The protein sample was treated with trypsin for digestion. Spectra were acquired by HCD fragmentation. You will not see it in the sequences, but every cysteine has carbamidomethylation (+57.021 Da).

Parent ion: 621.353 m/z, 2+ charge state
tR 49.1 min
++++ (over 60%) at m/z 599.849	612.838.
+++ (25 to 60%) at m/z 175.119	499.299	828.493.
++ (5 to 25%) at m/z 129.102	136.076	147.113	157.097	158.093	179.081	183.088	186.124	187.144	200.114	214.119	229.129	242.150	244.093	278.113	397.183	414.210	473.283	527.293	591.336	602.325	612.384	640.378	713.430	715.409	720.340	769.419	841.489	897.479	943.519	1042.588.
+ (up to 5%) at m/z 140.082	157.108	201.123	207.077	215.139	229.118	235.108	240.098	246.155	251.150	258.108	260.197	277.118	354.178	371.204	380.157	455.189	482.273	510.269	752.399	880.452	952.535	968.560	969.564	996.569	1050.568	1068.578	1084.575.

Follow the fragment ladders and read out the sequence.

Neutral mass 1240.691 Da (precursor m/z 621.353, 2+).

Start at 19.018 (water plus a proton) and follow the y series from the C-terminus:
y1 175.119: +156.101 = R
y2 246.155: +71.036 = A
y4 473.283: +227.128 = a gap consistent with A + R, or L/I + N, or Q + V
y5 602.325: +129.042 = E
y6 715.409: +113.084 = L/I
y7 828.493: +113.084 = L/I
y8 943.519: +115.026 = D
y9 1042.588: +99.069 = V
End of the y ladder to MH+: 199.11 = a gap consistent with A + Q

From the N-terminus, the b series, with one proton (1.007) as its origin:
b? 200.114: +199.107 = a gap consistent with A + Q
b? 414.210: +214.096 = a gap consistent with D + V
b? 527.293: +113.083 = L/I
b? 640.378: +113.085 = L/I
b? 769.419: +129.041 = E
b? 897.479: +128.060 = Q
(MH+ - H2O) less the final b ion: 326.21 = an unread stretch

From b 897.479, y 246.155 and the neutral mass: 99.07 = V

Putting the steps together: [gap 199.107]VDLLEQVAR. This is not a full sequence. Any L could be I.

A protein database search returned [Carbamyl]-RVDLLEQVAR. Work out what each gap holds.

199.107 Da is [Carbamyl]-R, whose residues add up to 199.107.
The peptide's calculated mass is 1240.689 Da.

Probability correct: 0.99
Fragment assignments: y1 = 175.119, y2 = 246.155, y4 = 473.283, y5 = 602.325, y6 = 715.409, y7 = 828.493, y8 = 943.519, y9 = 1042.588, b1 = 200.114, b3 = 414.210, b4 = 527.293, b5 = 640.378, b6 = 769.419, b7 = 897.479, y1-H2O = 157.108, y1-NH3 = 158.093, y2-NH3 = 229.129, b3-NH3 = 397.183, b4-NH3 = 510.269, b6-NH3 = 752.399, b7-NH3 = 880.452, a4 = 499.299, a5 = 612.384, precursor-NH3++ = 612.838, int DL-CO = 201.123, int DL = 229.118, int EQ-H2O = 240.098, int EQ = 258.108